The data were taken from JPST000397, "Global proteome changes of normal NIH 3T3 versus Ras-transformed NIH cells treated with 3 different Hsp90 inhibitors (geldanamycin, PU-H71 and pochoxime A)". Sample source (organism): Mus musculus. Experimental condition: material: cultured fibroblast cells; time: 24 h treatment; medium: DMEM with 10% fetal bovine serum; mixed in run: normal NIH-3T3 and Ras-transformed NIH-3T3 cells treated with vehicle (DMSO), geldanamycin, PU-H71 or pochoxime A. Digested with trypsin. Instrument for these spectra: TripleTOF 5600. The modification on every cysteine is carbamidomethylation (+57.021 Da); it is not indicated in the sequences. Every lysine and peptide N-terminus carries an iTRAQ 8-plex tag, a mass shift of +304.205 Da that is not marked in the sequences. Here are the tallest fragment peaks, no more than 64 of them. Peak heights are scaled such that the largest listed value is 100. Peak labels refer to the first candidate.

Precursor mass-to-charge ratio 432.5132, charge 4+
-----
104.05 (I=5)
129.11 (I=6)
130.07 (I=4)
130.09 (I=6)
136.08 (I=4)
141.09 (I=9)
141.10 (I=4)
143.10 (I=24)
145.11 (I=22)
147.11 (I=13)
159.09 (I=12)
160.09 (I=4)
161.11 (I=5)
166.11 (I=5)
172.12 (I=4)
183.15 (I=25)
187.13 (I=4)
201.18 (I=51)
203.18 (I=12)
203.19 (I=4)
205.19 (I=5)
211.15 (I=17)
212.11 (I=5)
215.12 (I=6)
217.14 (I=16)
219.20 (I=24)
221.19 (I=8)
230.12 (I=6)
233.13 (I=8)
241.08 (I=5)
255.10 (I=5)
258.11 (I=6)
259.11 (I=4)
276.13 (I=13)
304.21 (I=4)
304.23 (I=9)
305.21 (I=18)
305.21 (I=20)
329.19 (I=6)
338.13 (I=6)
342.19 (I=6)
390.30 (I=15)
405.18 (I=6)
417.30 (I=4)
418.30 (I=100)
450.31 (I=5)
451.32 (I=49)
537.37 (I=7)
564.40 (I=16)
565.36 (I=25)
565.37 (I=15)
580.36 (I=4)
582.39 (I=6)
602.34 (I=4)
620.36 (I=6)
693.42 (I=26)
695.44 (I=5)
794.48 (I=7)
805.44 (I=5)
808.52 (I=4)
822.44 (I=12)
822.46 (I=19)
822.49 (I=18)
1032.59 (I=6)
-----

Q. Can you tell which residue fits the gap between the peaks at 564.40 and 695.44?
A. The spacing of 131.04 matches methionine (M), whose residue mass is 131.04.

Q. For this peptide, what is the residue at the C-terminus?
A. Lysine, i.e. K.

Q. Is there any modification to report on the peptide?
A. The answer is no.

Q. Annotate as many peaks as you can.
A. 451.32 = y1; 564.40 = y2; 695.44 = y3; 808.52 = y4; 418.30 = b1; 565.36 = b2; 693.42 = b3; 822.46 = b4; 1032.59 = b6; 805.44 = b4-NH3; 390.30 = a1; 537.37 = a2; 104.05 = Imm-M; 305.21 = cleaved tag

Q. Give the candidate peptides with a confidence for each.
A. LFQEPLMLK
Match confidence: 99%